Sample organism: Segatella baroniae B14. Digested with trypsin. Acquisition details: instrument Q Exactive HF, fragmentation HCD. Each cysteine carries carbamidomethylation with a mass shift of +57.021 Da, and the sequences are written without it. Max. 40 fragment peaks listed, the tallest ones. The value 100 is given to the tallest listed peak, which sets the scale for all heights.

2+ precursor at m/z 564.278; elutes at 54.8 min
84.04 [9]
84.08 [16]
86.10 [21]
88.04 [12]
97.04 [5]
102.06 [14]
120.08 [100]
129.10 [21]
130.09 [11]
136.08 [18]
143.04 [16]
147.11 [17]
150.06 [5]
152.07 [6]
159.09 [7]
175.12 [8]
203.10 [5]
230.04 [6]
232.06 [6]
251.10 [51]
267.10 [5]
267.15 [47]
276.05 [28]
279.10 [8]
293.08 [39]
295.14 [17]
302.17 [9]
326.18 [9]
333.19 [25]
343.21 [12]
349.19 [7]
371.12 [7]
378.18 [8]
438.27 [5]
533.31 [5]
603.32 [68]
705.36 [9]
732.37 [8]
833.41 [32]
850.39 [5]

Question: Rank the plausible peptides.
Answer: FFTEPYPAR (confident, 99%)

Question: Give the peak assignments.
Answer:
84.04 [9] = E-H2O immonium
84.08 [16] = ?
86.10 [21] = ?
88.04 [12] = ?
97.04 [5] = ?
102.06 [14] = E immonium
120.08 [100] = F immonium
129.10 [21] = ?
130.09 [11] = ?
136.08 [18] = Y immonium
143.04 [16] = ?
147.11 [17] = ?
150.06 [5] = ?
152.07 [6] = ?
159.09 [7] = ?
175.12 [8] = y1
203.10 [5] = ?
230.04 [6] = ?
232.06 [6] = ?
251.10 [51] = ?
267.10 [5] = ?
267.15 [47] = a2
276.05 [28] = ?
279.10 [8] = ?
293.08 [39] = ?
295.14 [17] = b2
302.17 [9] = y5++
326.18 [9] = y3-NH3
333.19 [25] = ?
343.21 [12] = y3
349.19 [7] = ?
371.12 [7] = ?
378.18 [8] = b3-H2O
438.27 [5] = ?
533.31 [5] = ?
603.32 [68] = y5
705.36 [9] = ?
732.37 [8] = y6
833.41 [32] = y7
850.39 [5] = ?

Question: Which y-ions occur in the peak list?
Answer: y1, y3, y5, y6 and y7.